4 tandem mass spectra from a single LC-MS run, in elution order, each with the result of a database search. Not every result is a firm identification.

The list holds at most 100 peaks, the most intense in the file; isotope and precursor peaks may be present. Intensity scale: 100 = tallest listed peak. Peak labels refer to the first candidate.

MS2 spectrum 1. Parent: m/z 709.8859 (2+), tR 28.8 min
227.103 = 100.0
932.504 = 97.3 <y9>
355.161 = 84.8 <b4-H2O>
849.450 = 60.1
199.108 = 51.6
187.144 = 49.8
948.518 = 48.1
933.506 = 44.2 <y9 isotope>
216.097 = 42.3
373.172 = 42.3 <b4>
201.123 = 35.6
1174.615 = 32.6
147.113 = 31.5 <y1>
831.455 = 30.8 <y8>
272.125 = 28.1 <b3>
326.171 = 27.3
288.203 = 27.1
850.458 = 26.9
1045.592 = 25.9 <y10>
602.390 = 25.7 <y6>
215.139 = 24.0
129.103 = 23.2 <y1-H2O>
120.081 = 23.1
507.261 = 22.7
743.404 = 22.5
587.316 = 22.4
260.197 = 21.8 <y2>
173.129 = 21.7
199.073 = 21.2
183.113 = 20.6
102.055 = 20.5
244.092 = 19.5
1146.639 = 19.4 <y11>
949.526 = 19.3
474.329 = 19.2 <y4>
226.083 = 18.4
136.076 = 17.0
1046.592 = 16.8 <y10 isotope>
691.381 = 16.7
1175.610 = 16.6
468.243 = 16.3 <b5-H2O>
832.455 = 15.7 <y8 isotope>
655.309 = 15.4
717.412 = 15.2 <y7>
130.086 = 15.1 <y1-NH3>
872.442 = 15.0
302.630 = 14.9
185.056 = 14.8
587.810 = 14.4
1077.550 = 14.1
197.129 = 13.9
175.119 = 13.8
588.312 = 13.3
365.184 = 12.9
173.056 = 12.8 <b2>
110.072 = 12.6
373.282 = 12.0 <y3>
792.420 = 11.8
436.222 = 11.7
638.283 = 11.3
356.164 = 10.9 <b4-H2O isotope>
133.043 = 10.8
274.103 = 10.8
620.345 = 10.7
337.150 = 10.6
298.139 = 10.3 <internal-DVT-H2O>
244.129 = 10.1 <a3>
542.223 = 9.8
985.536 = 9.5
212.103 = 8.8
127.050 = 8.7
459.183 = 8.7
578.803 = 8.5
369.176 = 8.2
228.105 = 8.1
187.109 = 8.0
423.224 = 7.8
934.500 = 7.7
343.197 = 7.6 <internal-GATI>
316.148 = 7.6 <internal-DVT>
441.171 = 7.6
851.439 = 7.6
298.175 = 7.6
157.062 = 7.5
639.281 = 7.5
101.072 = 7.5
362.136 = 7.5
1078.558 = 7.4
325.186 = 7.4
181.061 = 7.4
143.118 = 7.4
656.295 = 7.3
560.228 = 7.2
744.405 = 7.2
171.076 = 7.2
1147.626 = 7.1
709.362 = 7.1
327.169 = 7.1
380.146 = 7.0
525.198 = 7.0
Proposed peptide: GDVTITNDGATILK with an M+1 precursor
Match probability: 90%
Order not shown by the fragments: G1-D2, G9-A10
Probable co-eluting peptide: NEPEVGTAIAASMK (2+), giving 244.09 [b2], 365.18 [y3], 436.22 [y4], 507.26 [y5], 620.35 [y6], 691.38 [y7], 849.45 [y9], 948.52 [y10], 1174.62 [y12]

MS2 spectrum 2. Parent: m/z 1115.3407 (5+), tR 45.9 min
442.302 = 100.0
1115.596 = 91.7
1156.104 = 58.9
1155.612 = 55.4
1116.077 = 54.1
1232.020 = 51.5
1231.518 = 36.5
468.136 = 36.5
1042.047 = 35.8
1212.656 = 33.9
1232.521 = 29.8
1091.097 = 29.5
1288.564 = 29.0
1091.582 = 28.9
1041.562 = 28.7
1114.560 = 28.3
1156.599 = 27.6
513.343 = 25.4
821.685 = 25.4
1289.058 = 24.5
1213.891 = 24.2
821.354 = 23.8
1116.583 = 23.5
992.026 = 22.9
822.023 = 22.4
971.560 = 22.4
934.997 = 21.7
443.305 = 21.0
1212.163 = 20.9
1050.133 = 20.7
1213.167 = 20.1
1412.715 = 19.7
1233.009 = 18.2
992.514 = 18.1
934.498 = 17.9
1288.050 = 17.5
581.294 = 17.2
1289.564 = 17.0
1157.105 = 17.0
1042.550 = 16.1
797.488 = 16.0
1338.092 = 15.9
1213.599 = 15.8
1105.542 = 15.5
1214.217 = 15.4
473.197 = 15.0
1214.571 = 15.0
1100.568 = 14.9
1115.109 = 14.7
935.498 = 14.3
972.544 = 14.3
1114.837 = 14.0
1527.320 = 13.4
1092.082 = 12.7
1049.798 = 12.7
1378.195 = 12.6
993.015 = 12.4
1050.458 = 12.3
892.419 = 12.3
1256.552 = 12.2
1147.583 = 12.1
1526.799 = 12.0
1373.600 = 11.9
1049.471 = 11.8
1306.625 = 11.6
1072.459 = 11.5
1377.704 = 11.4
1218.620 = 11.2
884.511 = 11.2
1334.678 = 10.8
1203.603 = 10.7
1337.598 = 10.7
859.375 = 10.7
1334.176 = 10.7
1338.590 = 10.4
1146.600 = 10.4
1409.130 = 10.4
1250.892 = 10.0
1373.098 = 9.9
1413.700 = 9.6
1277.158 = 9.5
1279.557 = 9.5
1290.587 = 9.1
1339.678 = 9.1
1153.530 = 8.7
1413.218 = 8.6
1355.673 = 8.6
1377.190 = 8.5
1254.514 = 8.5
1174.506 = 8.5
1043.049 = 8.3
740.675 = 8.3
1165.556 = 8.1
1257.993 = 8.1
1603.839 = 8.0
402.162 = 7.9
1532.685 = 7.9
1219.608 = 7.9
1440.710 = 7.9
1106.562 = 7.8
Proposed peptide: not identified

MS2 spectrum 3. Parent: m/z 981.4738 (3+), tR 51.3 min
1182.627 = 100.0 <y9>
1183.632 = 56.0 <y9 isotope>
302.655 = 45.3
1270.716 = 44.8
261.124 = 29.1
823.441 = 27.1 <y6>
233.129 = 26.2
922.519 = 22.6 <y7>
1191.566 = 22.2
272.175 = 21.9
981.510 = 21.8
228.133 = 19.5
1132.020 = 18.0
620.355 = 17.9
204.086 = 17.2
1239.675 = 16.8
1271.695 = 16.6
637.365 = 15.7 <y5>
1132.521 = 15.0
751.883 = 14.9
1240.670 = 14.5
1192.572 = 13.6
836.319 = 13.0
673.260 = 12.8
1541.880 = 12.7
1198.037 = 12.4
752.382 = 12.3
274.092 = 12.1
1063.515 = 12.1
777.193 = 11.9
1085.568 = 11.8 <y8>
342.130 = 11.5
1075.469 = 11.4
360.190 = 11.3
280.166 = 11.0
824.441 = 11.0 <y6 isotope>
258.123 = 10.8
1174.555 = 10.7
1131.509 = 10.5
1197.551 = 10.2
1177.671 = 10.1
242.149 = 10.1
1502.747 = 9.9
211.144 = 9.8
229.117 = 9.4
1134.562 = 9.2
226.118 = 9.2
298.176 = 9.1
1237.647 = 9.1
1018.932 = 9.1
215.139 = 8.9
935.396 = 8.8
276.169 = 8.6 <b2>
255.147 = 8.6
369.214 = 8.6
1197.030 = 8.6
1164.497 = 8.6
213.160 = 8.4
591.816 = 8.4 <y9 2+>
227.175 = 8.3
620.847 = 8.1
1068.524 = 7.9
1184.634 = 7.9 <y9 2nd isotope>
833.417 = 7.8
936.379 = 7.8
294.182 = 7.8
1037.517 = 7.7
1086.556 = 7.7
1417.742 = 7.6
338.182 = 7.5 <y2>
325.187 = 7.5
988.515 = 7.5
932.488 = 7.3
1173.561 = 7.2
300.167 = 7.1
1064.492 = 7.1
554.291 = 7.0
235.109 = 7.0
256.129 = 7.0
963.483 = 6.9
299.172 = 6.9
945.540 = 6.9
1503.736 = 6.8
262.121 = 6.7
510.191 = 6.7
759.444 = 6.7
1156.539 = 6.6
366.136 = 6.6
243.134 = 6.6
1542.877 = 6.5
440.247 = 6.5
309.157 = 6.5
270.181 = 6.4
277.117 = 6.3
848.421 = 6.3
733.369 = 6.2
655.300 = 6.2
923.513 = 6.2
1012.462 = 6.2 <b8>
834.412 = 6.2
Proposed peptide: FKYVEEESPDEFFIPYVWSLVYR
Match probability: 90%
Precursor mass error: -7.4 ppm
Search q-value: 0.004
Protein: Dymeclin (EmuJ_001079200, A0A068YEV3)
Residues: 713-735
Order not shown by the fragments: F1-K2, Y3-S8, P9-I14, S19-V21, Y22-R23

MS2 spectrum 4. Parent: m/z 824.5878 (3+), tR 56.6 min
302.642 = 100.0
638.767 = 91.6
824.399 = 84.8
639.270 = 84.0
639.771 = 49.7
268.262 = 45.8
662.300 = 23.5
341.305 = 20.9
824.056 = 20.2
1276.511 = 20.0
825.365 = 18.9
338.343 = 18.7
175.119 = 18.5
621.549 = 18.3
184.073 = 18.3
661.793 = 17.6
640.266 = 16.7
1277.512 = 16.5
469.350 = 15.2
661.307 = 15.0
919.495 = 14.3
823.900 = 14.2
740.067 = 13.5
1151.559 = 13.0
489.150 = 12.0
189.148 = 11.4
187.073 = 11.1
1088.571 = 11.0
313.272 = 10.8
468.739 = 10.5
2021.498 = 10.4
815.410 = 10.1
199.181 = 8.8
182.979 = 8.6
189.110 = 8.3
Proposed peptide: unidentified

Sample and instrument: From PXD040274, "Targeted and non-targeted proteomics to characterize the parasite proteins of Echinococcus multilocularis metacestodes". Organism of origin: Echinococcus multilocularis. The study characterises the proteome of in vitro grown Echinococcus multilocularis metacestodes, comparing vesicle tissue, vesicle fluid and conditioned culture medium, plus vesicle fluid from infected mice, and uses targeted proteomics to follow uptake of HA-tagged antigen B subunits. Sample details: material: metacestode vesicle tissue; method: nanoLC C18, Q Exactive, data-dependent label-free. The protein sample was treated with trypsin for digestion. Fragmentation: HCD.